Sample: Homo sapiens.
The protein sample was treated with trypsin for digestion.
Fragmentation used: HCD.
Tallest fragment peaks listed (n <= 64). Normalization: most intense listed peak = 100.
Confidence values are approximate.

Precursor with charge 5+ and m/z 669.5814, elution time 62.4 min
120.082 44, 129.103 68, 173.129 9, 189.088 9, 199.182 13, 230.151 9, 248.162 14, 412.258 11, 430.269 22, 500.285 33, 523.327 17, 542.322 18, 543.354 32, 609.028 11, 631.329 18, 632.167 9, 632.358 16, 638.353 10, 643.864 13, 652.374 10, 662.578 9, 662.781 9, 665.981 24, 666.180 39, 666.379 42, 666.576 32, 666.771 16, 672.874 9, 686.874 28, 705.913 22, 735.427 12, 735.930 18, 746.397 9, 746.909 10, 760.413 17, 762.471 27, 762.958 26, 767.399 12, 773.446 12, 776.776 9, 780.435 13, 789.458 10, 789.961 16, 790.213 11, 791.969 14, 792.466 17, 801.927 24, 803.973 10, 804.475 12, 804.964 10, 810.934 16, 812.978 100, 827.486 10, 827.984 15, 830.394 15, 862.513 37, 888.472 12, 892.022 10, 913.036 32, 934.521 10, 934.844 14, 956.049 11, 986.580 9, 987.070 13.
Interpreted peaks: 812.978 y13++, 129.103 y1-H2O, 120.082 immonium F, 666.379 parent-NH3^5 M+1, 666.180 parent-NH3^5, 862.513 y14++, 543.354 b5, 666.576 parent-NH3^5 M+2, 913.036 y15++, 686.874 b13++, 665.981 parent-H2O^5, 801.927 b15-H2O++, 705.913 y11++, 430.269 b4, 542.322 y13+++, 523.327 y4, 760.413 b14++, 666.771 parent-NH3^5 M+3, 810.934 b15++, 248.162 y2, 773.446 b7, 804.475 y13-H2O++ M+1, 888.472 b8, 767.399 y6, 412.258 b4-H2O, 609.028 y15+++, 934.521 y24+++, 638.353 y5, 803.973 y13-H2O++, 986.580 y16++, 230.151 y2-H2O, 189.088 b2, 776.776 y20+++
Suggested sequence: STKLITEDKEGGLFTVTLFRKVIEDFKTK [confident, 99%]
Mods: none; Formula: C153H251N37O46; Calculated monoisotopic mass: 3342.8439 Da; Error: +8.0 ppm; Protein: V-type proton ATPase subunit C 2 (ATP6V1C2, Q8NEY4); Protein's organism: Homo sapiens; Order not fixed by the main ion series: S1-T2, K3-L4, T6-E7, E10-L13, T17-L18, F19-I23, F26-K27, T28-K29